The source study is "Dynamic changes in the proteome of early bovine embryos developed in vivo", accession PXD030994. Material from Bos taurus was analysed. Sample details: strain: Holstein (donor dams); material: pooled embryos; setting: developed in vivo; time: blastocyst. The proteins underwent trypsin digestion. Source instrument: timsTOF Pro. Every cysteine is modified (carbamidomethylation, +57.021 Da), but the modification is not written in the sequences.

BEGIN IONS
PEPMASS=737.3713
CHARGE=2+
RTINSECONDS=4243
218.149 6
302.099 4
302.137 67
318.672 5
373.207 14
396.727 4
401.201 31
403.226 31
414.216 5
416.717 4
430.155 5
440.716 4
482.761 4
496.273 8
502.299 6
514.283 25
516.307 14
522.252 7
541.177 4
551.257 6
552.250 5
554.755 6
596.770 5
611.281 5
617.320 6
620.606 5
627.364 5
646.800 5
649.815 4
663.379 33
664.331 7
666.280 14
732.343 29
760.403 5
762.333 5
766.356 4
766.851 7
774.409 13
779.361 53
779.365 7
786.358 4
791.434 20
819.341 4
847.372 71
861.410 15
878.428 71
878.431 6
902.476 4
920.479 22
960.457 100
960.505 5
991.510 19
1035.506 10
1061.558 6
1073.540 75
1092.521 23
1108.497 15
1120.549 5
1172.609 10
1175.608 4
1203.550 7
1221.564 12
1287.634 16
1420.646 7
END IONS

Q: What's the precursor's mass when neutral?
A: Multiplying (m/z − 1.00728) by 2 gives a neutral mass of 1472.728 Da.

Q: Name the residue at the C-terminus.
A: R, arginine.

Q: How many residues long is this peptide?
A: Length: 13 residues.

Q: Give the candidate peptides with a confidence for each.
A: SVDVILDDDLVDR, confident, 98%

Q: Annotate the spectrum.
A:
m/z 960.457: y8+
m/z 1073.540: y9+
m/z 847.372: y7+
m/z 401.201: b4+
m/z 732.343: y6+
m/z 514.283: b5+
m/z 1287.634: y11+
m/z 373.207: a4+
m/z 1172.609: y10+
m/z 496.273: b5-H2O+
m/z 617.320: y5+
m/z 502.299: y4+
m/z 627.364: b6+

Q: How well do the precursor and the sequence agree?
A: Using the theoretical m/z of 737.3752, one obtains an error of -5.3 ppm.

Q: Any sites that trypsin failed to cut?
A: Zero missed sites.

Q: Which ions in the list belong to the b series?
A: b4, b5 and b6.

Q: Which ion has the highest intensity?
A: The signal at m/z 960.457 corresponds to y8+, namely the last 8 residues (LDDDLVDR), charge 1+.